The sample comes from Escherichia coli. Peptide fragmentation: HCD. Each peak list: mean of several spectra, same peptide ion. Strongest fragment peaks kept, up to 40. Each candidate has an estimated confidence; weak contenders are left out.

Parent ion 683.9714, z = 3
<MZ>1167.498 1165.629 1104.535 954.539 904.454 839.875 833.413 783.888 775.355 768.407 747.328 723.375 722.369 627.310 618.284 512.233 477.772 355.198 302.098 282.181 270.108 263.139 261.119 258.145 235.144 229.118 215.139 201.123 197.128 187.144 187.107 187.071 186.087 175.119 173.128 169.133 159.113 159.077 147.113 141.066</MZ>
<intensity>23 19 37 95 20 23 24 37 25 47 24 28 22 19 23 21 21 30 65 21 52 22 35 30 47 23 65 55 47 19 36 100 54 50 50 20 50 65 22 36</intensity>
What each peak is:
  175.119 y1 +R
  747.328 y6
  618.284 b6
  215.139 a2
Ranked matches:
- EIGNGFS(+56.03)ELNDAEDQAER 60%